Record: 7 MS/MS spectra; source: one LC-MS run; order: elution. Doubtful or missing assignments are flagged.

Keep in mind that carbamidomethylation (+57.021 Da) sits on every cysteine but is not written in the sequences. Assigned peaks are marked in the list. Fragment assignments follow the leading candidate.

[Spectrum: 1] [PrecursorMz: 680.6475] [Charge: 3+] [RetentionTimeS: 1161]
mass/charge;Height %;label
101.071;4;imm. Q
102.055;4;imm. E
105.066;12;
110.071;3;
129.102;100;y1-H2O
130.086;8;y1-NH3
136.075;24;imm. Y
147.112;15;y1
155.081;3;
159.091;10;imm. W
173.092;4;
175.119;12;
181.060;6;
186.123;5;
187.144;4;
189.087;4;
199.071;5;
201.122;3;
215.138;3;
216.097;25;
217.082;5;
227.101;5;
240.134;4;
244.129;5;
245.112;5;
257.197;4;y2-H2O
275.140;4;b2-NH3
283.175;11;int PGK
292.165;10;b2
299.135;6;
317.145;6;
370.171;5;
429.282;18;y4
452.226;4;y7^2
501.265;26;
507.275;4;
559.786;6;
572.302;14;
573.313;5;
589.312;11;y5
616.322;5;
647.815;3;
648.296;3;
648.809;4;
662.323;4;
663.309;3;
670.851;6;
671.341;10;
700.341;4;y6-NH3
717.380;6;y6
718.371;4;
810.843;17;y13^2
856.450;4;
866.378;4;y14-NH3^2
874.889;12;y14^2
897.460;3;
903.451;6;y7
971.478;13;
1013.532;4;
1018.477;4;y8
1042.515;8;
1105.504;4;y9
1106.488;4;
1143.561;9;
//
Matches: {"YKKPECQ[Deamidated]SDWQCPGKK": 0.95}

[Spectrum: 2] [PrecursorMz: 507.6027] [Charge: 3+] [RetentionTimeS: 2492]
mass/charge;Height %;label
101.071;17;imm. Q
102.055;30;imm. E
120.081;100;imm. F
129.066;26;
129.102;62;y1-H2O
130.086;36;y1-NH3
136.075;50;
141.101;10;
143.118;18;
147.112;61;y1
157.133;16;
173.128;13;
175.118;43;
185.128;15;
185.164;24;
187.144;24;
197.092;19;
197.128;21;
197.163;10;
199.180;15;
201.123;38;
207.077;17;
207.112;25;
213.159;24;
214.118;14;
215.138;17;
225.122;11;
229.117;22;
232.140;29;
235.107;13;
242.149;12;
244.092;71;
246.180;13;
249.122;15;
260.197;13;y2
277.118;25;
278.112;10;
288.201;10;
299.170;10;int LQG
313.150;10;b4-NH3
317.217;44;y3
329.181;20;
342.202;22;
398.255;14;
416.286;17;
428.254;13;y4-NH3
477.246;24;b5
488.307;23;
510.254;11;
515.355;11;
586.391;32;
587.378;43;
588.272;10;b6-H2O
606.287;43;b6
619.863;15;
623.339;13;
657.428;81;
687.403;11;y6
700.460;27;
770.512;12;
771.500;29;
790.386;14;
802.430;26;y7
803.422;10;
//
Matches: {"KGGSFQ[Deamidated]LN[Deamidated]ELQGLK": 0.95}

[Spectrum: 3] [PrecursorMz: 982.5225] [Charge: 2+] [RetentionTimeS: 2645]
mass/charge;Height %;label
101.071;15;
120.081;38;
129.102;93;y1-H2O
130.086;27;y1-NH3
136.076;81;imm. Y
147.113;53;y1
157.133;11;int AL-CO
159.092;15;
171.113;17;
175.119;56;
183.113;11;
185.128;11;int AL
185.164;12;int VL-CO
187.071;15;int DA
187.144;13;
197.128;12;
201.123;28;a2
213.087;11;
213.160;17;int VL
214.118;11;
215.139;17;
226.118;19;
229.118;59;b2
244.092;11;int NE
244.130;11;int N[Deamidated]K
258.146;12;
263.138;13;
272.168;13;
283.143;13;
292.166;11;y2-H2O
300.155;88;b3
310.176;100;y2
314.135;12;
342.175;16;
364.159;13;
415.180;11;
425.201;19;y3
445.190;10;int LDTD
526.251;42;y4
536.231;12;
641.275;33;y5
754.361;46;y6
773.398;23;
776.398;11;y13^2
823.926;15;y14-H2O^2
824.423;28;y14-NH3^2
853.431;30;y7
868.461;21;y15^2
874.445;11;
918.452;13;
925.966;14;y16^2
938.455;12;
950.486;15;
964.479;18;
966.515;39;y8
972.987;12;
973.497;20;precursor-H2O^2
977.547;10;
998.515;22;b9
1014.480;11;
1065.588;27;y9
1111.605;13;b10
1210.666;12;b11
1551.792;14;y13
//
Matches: {"IDALNEN[Deamidated]KVLVLDTDYK": 0.55, "IDALN[Deamidated]ENKVLVLDTDYK": 0.45}
The peaks do not settle the modification site.

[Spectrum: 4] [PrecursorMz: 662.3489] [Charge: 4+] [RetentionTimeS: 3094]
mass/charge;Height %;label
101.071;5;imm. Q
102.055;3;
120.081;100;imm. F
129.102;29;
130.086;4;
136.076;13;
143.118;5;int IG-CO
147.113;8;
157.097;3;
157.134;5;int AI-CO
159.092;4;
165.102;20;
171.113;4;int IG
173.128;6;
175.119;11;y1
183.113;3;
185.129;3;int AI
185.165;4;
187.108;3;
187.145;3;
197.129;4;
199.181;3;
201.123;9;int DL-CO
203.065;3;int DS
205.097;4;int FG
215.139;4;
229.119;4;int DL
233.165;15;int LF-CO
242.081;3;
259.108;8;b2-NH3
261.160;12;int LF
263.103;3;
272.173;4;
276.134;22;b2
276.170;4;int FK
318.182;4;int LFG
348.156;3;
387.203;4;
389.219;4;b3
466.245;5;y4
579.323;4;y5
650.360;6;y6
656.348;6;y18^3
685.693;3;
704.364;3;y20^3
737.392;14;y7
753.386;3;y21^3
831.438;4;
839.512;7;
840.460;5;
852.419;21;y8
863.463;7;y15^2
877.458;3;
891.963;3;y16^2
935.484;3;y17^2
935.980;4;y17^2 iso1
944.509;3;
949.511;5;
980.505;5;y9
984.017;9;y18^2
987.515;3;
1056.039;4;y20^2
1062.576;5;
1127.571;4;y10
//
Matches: {"FQLFGSPSGQ[Deamidated]KDLLFKDSAIGFSR": 0.90}

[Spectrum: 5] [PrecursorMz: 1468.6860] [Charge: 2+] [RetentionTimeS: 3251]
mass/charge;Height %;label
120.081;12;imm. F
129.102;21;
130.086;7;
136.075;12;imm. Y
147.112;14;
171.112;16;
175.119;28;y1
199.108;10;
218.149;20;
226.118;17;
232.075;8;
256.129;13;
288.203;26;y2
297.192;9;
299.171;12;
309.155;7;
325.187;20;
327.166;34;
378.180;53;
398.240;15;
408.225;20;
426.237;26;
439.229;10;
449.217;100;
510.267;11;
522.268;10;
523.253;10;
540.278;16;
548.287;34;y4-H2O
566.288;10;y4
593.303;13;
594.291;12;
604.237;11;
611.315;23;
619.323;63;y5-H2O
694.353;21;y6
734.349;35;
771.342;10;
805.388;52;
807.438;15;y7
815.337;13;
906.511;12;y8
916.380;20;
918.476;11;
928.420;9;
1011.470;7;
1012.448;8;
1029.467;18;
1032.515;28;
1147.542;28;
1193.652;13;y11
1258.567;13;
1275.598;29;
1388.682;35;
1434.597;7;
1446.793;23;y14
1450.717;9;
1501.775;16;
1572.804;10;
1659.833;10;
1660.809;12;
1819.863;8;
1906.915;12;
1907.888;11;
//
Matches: {"FVM[Oxidation]TAASCFQSQ[Deamidated]NPGVSTVVLGAYDLR as its M+1 isotope": 0.20, "FVM[Oxidation]TAASCFQSQ[Deamidated]N[Deamidated]PGVSTVVLGAYDLR": 0.15, "FVM[Oxidation]TAASCFQ[Deamidated]SQ[Deamidated]NPGVSTVVLGAYDLR": 0.15, "FVM[Oxidation]TAASCFQ[Deamidated]SQNPGVSTVVLGAYDLR as its M+1 isotope": 0.15, "something unlisted": 0.35}

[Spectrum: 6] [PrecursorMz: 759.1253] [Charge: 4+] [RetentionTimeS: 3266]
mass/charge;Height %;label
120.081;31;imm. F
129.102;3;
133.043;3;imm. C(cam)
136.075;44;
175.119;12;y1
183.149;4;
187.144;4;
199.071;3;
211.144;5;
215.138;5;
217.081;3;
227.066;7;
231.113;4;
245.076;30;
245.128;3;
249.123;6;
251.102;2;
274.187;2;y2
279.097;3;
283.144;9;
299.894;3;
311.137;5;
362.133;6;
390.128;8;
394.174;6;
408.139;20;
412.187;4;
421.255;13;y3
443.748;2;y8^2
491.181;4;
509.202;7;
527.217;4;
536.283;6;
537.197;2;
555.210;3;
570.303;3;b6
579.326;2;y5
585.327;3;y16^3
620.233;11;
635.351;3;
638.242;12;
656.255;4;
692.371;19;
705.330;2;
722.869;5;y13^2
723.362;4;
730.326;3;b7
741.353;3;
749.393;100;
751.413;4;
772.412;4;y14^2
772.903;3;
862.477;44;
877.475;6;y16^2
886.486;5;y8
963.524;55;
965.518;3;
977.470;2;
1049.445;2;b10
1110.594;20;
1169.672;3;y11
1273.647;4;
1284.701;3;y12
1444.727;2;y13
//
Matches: {"GRQ[Deamidated]AGVCFGDSGSPLVCN[Deamidated]GLIHGIASFVR": 0.80, "something unlisted": 0.20}

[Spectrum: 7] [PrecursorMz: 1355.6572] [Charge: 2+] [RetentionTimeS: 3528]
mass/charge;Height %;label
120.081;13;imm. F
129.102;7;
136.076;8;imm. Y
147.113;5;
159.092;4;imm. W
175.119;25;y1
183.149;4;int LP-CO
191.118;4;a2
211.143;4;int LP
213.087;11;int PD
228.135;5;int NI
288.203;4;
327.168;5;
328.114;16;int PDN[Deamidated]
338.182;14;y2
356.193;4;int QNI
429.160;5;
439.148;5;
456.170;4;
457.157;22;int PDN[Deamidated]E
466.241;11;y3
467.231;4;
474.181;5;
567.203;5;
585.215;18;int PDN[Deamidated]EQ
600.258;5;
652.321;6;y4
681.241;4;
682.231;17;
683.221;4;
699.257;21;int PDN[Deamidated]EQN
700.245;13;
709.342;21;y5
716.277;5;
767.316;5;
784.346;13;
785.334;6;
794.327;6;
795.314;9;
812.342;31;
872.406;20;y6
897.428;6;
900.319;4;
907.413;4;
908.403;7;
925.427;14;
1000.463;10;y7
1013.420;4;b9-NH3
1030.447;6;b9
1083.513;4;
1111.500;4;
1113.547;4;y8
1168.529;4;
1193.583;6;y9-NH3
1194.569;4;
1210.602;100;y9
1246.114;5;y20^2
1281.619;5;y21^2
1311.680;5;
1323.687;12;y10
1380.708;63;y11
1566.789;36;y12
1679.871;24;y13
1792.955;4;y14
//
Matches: {"FAPDN[Deamidated]EQNILWGLPLQYGWQYR as its M+1 isotope": 0.70, "FAPDNEQ[Deamidated]NILWGLPLQYGWQYR as its M+1 isotope": 0.20}

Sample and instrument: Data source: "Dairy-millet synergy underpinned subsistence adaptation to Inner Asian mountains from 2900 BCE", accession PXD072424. The analysed material came from Homo sapiens. Protein cleavage by trypsin. The spectra were recorded on Q Exactive HF.